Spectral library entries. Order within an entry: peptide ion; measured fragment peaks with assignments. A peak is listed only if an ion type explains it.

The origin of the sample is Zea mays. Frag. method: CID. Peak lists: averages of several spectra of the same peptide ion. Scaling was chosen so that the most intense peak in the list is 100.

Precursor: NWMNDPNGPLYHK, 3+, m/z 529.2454
925.470,"100" y8+
714.383,"83" y6+
643.292,"69" y11++
657.361,"68" y5+
828.426,"57" y7+
569.255,"39" y10-NH3++
273.128,"39" a2+
463.242,"37" y8++
634.780,"34" y11-NH3++
361.111,"27" int. MND
908.449,"27" y8-NH3+
447.222,"25" y3+
283.119,"22" b2-H2O+
284.167,"22" y2+
432.165,"20" b3+
429.216,"19" y3-H2O+
811.396,"15" y7-NH3+
642.306,"13" int. PNGPLY
560.317,"11" y4+
Confidence in the match: 99%

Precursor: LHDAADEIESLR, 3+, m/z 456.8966
504.269,"100" y4+
752.310,"57" b7+
623.268,"41" b6+
617.352,"29" y5+
375.228,"26" y3+
486.259,"18" y4-H2O+
508.242,"15" b5+
437.207,"13" b4+
366.170,"12" b3+
724.313,"12" a7+
251.146,"9" b2+
734.302,"7" b7-H2O+
746.391,"7" y6+
487.256,"7" y4-H2O+ isotope
865.392,"6" b8+
728.381,"6" y6-H2O+
480.249,"4" a5+
605.255,"4" b6-H2O+
358.204,"3" y3-NH3+
Confidence in the match: 99%

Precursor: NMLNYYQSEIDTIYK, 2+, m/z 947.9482
636.271,"100" b5+
968.480,"81" y8+
473.210,"65" b4+
1259.600,"65" y10+
1096.537,"64" y9+
359.168,"63" b3+
939.425,"47" p-NH3++
639.326,"47" y5+
825.394,"39" y13++
246.086,"37" b2+
752.407,"34" y6+
799.333,"33" b6+
619.245,"30" b5-NH3+
310.170,"30" y2+
881.449,"28" y7+
1422.660,"27" y11+
782.307,"26" b6-NH3+
524.299,"25" y4+
608.277,"25" a5+
1536.703,"23" y12+
927.391,"21" b7+
218.091,"20" a2+
938.933,"20" p-H2O++
423.253,"17" y3+
456.185,"17" b4-NH3+
910.362,"15" b7-NH3+
1079.516,"15" y9-NH3+
771.338,"14" a6+
Confidence in the match: 99%